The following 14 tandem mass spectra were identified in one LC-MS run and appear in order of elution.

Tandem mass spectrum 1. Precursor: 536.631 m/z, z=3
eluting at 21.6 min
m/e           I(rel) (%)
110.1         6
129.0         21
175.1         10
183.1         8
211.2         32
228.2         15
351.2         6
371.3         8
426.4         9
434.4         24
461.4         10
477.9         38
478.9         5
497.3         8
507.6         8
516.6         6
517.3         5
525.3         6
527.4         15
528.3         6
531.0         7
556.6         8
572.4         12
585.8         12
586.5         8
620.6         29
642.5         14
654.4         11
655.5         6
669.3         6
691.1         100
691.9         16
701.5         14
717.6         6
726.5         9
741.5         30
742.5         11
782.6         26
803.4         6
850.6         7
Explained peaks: 175.1 y1 | 426.4 y4 | 497.3 y5 | 741.5 y7 | 477.9 y9^2 | 585.8 y11^2 | 642.5 y12^2 | 691.1 y13^2 | 228.2 b2 | 525.3 b5 | 654.4 b6 | 434.4 b8^2 | 556.6 b10^2 | 620.6 b12^2 | 717.6 b14^2 | 351.2 y3-H2O | 211.2 b2-NH3 | 850.6 b8-NH3 | 655.5 b6 M+1 | 742.5 y7 M+1
Interpretation: ARPLSEGRPFAGPPR
Confidence: 99%

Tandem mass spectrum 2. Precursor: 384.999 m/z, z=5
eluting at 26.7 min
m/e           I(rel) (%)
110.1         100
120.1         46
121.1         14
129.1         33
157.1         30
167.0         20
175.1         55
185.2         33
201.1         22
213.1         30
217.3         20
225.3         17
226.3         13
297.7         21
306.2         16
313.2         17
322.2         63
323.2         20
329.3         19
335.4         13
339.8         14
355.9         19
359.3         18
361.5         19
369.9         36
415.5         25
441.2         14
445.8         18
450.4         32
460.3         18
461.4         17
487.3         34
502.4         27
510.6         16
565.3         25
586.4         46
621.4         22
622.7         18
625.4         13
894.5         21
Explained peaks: 175.1 y1 | 322.2 y2 | 450.4 y3 | 565.3 y4 | 339.8 y5^2 | 445.8 y7^2 | 625.4 b5 | 313.2 b5^2 | 369.9 b6^2 | 894.5 b8 | 622.7 b11^2 | 415.5 b11^3 | 157.1 y1-H2O | 110.1 imm(H) | 120.1 imm(F)
Interpretation: SHDRELVGHPDIDKFR
Confidence: 99%

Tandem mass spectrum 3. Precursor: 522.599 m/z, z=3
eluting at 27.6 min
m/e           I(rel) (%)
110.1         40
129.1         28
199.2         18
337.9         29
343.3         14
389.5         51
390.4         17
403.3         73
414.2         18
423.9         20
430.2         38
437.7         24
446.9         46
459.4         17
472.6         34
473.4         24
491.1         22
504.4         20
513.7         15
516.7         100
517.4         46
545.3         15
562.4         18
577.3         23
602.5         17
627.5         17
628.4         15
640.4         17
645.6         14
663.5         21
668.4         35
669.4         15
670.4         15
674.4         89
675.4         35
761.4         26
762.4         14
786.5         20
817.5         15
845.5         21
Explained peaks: 430.2 y4 | 577.3 y5 | 674.4 y6 | 761.4 y7 | 668.4 b6 | 403.3 b7^2 | 446.9 b8^2 | 437.7 b8-H2O^2 | 337.9 y6^2 or y9^3 | 516.7 precursor-H2O^3 | 110.1 imm(H) | 669.4 b6 M+1 | 675.4 y6 M+1 | 762.4 y7 M+1
Interpretation: GDREPLHSPFASPR
Confidence: 90%

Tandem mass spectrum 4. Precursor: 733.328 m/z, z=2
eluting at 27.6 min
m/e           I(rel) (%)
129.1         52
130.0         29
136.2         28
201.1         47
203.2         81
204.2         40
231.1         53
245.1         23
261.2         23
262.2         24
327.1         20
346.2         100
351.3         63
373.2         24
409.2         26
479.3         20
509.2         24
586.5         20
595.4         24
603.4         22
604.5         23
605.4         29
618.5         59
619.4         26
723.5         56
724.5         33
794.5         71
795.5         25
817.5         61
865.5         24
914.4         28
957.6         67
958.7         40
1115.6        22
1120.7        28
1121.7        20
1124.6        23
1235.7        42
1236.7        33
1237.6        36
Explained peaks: 351.3 y3 | 595.4 y5 | 723.5 y6 | 794.5 y7 | 957.6 y8 | 479.3 y8^2 | 1120.7 y9 | 1235.7 y10 | 618.5 y10^2 | 231.1 b2 | 346.2 b3 | 509.2 b4 | 1115.6 b9 | 129.1 y1-H2O | 203.2 a2 | 136.2 imm(Y) | 795.5 y7 M+1 | 958.7 y8 M+1 | 1121.7 y9 M+1 | 1236.7 y10 M+1
Interpretation: TEDYYAKEDFGK
Confidence: 99%

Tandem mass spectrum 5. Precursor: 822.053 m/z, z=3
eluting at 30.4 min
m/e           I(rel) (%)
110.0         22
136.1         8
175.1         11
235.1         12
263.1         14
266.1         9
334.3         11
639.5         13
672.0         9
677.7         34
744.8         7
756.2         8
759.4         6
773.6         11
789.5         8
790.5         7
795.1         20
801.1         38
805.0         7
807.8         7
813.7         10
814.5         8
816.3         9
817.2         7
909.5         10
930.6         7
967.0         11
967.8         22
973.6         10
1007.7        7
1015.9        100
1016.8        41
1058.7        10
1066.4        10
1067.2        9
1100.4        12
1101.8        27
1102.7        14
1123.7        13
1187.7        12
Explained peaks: 175.1 y1 | 759.4 y6 | 973.6 y8 | 1187.7 y10 | 1100.4 y19^2 | 266.1 b2 | 639.5 b11^2 | 816.3 precursor-H2O^3 | 110.0 imm(H)
Interpretation: HQNSM(+15.99)NLGLEHTITIQGM(+15.99)HDR
Confidence: 90%

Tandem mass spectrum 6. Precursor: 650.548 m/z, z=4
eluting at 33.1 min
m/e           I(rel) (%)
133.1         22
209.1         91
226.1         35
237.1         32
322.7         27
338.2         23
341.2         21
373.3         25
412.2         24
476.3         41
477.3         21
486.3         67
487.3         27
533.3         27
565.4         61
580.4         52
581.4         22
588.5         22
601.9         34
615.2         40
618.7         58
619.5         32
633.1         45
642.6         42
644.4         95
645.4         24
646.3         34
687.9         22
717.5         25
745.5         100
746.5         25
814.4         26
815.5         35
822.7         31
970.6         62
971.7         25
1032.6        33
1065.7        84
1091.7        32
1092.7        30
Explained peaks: 476.3 y4 | 644.4 y6 | 322.7 y6^2 | 687.9 y12^2 | 815.5 y15^2 | 745.5 b7 | 373.3 b7^2 | 970.6 b9 | 341.2 b3-H2O | 717.5 a7 | 814.4 a8 | 646.3 precursor-H2O^4 | 645.4 y6 M+1 | 746.5 b7 M+1 | 971.7 b9 M+1
Interpretation: TRTEVSAPQPGTPTC(+57.02)PDC(+57.02)PAPM(+15.99)GR
Confidence: 90%

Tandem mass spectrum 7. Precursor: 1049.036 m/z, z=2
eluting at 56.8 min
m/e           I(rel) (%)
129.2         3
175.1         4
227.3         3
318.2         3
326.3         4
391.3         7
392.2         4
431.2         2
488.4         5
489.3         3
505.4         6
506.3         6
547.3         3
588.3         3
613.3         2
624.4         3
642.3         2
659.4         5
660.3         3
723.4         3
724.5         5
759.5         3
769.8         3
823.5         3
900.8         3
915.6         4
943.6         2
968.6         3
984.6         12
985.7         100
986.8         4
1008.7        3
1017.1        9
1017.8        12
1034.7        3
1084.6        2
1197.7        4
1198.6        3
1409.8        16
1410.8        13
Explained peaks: 175.1 y1 | 391.3 y3 | 547.3 y5 | 1084.6 y10 | 1197.7 y11 | 1409.8 y13 | 769.8 y14^2 | 659.4 y6-NH3 | 985.7 a9 | 1198.6 y11 M+1 | 1410.8 y13 M+1
Interpretation: LGLM(+15.99)EKPDLSLAHEVGTDR
Confidence: 90%

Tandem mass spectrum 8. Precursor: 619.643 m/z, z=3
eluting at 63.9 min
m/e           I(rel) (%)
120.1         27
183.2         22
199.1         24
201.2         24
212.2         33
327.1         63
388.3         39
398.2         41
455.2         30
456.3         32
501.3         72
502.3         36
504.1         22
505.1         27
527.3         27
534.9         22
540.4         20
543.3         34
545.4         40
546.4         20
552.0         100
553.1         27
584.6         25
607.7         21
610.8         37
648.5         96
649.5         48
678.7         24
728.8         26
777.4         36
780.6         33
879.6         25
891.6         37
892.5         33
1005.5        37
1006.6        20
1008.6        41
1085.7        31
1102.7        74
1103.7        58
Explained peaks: 388.3 y3 | 501.3 y4 | 648.5 y5 | 777.4 y6 | 891.6 y7 | 1005.5 y8 | 1102.7 y9 | 552.0 y9^2 | 545.4 b6 | 678.7 b13^2 | 199.1 b2-H2O | 398.2 b5-H2O | 527.3 b6-H2O | 120.1 imm(F) | 649.5 y5 M+1 | 1006.6 y8 M+1 | 1103.7 y9 M+1
Interpretation: ESAGAEPLPNNEFLVNR
Confidence: 99%

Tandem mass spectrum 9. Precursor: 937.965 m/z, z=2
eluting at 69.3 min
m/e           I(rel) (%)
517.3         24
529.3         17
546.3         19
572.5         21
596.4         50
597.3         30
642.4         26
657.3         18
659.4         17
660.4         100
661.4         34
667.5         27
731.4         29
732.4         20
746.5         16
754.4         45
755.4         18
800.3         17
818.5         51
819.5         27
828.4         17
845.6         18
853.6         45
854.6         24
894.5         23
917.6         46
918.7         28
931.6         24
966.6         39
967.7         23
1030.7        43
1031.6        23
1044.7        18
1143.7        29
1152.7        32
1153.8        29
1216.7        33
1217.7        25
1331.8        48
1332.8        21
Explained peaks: 660.4 y6 | 731.4 y7 | 818.5 y8 | 917.6 y9 | 1030.7 y10 | 1216.7 y11 | 546.3 b6 | 659.4 b7 | 845.6 b8 | 529.3 b6-NH3 | 828.4 b8-NH3 | 642.4 b7-NH3 or y6-H2O | 661.4 y6 M+1 | 819.5 y8 M+1 | 918.7 y9 M+1 | 1031.6 y10 M+1 | 1217.7 y11 M+1
Interpretation: AAAANM(+15.99)LWIVSAPPSGM(+15.99)R
Confidence: 90%

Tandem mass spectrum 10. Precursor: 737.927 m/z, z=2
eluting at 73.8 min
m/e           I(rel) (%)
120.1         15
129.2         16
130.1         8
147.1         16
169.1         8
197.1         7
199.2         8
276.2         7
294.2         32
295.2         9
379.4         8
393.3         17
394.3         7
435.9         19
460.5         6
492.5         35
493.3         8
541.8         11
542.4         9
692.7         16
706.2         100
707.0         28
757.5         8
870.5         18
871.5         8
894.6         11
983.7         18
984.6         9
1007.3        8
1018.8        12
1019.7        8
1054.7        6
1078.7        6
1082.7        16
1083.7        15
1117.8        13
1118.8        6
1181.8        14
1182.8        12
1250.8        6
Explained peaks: 147.1 y1 | 294.2 y2 | 393.3 y3 | 492.5 y4 | 757.5 b6 | 379.4 b6^2 | 870.5 b7 | 435.9 b7^2 | 983.7 b8 | 1082.7 b9 | 1181.8 b10 | 129.2 y1-H2O | 1054.7 a9 | 493.3 y4 M+1 | 871.5 b7 M+1 | 984.6 b8 M+1 | 1182.8 b10 M+1
Interpretation: M(+15.99)RLPNELLVVFK
Confidence: 99%

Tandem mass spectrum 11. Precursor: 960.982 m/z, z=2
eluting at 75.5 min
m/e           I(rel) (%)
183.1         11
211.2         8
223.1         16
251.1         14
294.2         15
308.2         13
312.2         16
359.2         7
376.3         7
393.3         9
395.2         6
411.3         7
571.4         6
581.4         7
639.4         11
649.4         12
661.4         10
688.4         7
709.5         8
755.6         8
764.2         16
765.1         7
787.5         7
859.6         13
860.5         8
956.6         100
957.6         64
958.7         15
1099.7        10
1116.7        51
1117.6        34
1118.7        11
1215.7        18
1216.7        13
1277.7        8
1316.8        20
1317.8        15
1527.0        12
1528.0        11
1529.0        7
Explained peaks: 376.3 y3 | 649.4 y5 | 859.6 y7 | 956.6 y8 | 1116.7 y9 | 1215.7 y10 | 1316.8 y11 | 1527.0 y13 | 764.2 y13^2 | 251.1 b2 | 308.2 b3 | 395.2 b4 | 359.2 y3-NH3 | 1099.7 y9-NH3 | 688.4 b7-H2O | 787.5 b8-H2O | 223.1 a2 | 860.5 y7 M+1 | 957.6 y8 M+1 | 1117.6 y9 M+1 | 1216.7 y10 M+1 | 1317.8 y11 M+1 | 1528.0 y13 M+1
Interpretation: SYGSPLTVC(+57.02)PPLC(+57.02)IQTK
Confidence: 99%

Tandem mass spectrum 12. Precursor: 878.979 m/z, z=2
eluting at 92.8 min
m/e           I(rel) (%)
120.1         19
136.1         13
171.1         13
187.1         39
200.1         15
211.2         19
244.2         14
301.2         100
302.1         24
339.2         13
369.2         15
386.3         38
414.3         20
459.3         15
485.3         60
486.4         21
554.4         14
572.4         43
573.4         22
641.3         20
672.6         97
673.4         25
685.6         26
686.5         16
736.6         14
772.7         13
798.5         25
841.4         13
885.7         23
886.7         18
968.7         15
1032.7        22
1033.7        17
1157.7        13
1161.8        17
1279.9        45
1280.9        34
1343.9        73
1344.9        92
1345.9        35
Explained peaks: 485.3 y4 | 572.4 y5 | 685.6 y6 | 798.5 y7 | 885.7 y8 | 1032.7 y9 | 1343.9 y12 | 672.6 y12^2 | 187.1 b2 | 301.2 b3 | 414.3 b4 | 554.4 y5-H2O | 386.3 a4 | 1157.7 a11 | 486.4 y4 M+1 | 1033.7 y9 M+1
Interpretation: GENLPTLM(+15.99)SILSPLQK
Confidence: 99%

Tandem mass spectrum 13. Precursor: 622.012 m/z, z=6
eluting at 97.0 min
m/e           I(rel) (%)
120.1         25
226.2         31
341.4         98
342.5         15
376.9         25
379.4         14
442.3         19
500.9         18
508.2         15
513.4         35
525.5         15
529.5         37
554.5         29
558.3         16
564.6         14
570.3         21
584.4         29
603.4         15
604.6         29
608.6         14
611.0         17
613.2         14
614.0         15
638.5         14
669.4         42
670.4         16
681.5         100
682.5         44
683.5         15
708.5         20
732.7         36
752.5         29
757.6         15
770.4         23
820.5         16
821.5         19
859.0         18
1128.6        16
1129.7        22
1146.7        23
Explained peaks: 513.4 y5 | 584.4 y6 | 681.5 y7 | 752.5 y8 | 376.9 y8^2 | 570.3 b5 | 669.4 b6 | 770.4 b7 | 1146.7 b11 | 1128.6 b11-H2O | 341.4 y7^2 or b3 | 442.3 y4 or b4 | 120.1 imm(F) | 670.4 b6 M+1 | 682.5 y7 M+1
Interpretation: DPQTQVTFTGAPQVLATPQPLHAPLPVGLAPAAAPVR
Confidence: 90%

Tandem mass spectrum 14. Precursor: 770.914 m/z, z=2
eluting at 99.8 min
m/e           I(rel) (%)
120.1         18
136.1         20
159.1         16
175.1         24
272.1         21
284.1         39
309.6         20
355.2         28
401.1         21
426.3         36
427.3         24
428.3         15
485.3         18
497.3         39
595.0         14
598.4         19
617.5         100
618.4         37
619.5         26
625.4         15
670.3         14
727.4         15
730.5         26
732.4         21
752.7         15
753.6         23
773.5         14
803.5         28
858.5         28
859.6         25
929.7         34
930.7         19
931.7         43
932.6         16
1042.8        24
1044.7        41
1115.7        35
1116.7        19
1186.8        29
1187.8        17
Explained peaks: 175.1 y1 | 732.4 y6 | 803.5 y7 | 931.7 y8 | 1044.7 y9 | 1115.7 y10 | 1186.8 y11 | 284.1 b3 | 355.2 b4 | 426.3 b5 | 497.3 b6 | 932.6 y8 M+1 | 1116.7 y10 M+1 | 1187.8 y11 M+1
Interpretation: DPAAAAIQALALEMR
Confidence: 99%

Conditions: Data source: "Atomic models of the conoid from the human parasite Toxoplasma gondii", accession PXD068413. The sample was obtained from Toxoplasma gondii. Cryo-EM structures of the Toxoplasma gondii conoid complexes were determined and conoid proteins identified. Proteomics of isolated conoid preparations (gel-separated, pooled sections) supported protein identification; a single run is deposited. Enzyme: trypsin. Instrument of acquisition: Orbitrap Eclipse. Fragment masses are of low resolution, good to about 0.5 m/z.